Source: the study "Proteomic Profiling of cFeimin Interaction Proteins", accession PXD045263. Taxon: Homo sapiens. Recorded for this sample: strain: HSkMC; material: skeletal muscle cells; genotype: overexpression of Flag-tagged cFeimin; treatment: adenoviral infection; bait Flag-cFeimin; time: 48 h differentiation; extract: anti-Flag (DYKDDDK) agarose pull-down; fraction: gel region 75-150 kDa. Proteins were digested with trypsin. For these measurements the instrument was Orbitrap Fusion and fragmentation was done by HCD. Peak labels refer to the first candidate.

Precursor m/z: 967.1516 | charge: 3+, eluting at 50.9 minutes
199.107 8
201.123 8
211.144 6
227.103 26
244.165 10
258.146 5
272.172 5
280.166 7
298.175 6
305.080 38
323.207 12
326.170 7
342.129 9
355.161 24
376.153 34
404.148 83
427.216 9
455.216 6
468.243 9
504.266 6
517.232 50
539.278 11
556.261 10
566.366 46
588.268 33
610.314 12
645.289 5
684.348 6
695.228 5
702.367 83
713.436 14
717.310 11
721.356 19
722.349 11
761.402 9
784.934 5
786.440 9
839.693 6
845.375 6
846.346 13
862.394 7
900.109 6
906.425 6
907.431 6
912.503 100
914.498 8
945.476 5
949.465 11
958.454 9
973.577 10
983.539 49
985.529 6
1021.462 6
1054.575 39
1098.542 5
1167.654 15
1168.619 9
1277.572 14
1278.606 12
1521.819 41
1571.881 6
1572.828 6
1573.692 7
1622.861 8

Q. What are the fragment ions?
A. 504.266 (y4), 702.367 (y6), 912.503 (y8), 983.539 (y9), 1054.575 (y10), 1167.654 (y11), 1521.819 (y14), 1622.861 (y15), 305.080 (b2), 404.148 (b3), 517.232 (b4), 588.268 (b5), 717.310 (b6), 846.346 (b7), 1277.572 (b11), 258.146 (y2-H2O), 376.153 (a3), 199.107 (internal TP), 201.123 (internal TV), 211.144 (internal PI), 227.103 (internal PE), 280.166 (internal PTV-H2O), 298.175 (internal PTV), 355.161 (internal PEQ), 427.216 (internal PTVE), 468.243 (internal PEQL), 539.278 (internal PEQLA), 556.261 (internal PTVEE), 610.314 (internal PEQLAA)

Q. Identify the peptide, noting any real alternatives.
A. (+42.01)-M(+15.99)DVLAEEFGNLTPEQLAAPIPTVEEK 99%

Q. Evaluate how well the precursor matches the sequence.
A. Error +4.2 ppm vs. calculated m/z 967.1476.

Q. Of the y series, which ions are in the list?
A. y4, y6, y8, y9, y10, y11, y14 and y15.

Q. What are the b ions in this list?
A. b2, b3, b4, b5, b6, b7 and b11.

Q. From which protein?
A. DNA-directed RNA polymerase III subunit RPC2 (POLR3B, Q9NW08), residues 1 to 26.